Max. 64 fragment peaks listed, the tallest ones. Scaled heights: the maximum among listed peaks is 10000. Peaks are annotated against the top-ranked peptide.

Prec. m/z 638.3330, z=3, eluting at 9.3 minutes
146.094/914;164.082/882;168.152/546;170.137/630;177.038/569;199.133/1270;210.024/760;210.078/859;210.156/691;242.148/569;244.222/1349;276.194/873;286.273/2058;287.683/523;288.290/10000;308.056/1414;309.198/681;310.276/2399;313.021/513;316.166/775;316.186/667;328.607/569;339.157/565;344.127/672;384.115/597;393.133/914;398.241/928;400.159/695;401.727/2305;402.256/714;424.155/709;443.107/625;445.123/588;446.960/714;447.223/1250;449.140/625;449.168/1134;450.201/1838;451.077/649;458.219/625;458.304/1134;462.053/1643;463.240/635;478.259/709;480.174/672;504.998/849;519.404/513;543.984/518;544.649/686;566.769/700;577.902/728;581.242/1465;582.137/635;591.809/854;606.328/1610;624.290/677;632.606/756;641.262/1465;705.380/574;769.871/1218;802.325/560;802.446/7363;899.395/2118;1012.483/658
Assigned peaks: {"478.259": "y4", "606.328": "y6", "802.446": "y8", "401.727": "y8²⁺", "899.395": "b7", "1012.483": "b8", "424.155": "internal EFM(ox)"}
Candidate peptides:
1. LSFQEFM(ox)IVPVGAPSFK: 0.90
PTMs: oxidation on M7
Formula: C91H137N19O24S
Theoretical neutral mass: 1911.9805 Da
Explained intensity: 21%
Bonds covered: 5 of 16
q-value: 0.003
Protein match: Enolase (ENO, Q8IJN7)
Species: Plasmodium falciparum
Measured neutral mass: 1911.977 Da

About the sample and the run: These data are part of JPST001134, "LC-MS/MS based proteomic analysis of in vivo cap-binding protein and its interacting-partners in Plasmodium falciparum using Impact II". In terms of species, the sample is from Plasmodium falciparum 3D7. Conditions of this sample: strain: 3D7. Proteolysis was carried out with trypsin. The instrument used was impact II.